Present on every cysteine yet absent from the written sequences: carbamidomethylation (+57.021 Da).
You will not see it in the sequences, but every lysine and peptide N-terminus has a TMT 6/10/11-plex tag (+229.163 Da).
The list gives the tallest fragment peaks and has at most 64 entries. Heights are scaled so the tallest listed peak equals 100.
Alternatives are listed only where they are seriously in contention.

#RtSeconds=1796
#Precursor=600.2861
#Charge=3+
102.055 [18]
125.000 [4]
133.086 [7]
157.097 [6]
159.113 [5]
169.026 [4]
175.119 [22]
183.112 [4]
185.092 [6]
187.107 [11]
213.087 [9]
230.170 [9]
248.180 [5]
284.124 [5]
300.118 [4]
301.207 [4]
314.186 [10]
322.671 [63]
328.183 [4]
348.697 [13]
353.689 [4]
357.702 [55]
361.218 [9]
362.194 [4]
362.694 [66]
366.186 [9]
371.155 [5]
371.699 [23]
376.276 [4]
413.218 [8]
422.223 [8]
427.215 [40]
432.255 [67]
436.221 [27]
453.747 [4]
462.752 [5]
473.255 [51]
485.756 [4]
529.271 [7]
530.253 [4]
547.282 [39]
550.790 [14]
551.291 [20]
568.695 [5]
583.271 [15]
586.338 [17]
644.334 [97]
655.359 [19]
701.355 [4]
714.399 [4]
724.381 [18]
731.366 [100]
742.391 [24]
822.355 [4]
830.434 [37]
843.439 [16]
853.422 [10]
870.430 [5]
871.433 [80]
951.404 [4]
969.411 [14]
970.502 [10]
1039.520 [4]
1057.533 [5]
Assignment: AGDLS(+79.97)SEVSPDASVR
Estimated confidence: 0.95
Mods: phosphorylation on S5
Molecular formula: C68[13C]4H121N19[15N]O31P
Mass error: +0.9 ppm
Explained intensity: 65%
Backbone bonds with an ion: 10 of 14
Measured neutral mass: 1797.836 Da
Specificity: one end was not made by the enzyme
Matched peaks:
731.366  y7
644.334  y6
871.433  b7-98
432.255  y4
322.671  y6(2+)
473.255  b3
547.282  y5
830.434  y8
742.391  b6-98
175.119  y1
655.359  b5-98
102.055  imm(E)
586.338  b4
969.411  b7
187.107  internal VS
970.502  b8-98
213.087  internal PD
230.170  whole tag
361.218  y3
366.186  y7(2+)
529.271  y5-18
185.092  internal SP
157.097  internal SP-28
1057.533  b9-98
371.155  internal SPDA
284.124  internal PDA
159.113  internal VS-28
301.207  b1
530.253  y5-17
300.118  internal SPD
822.355  b6-18
951.404  b7-18

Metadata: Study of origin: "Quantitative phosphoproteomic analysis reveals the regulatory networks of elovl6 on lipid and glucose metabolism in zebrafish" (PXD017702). Species: Danio rerio. Protein digestion was performed with trypsin. The instrument was Q Exactive Plus, and the fragmentation method was HCD.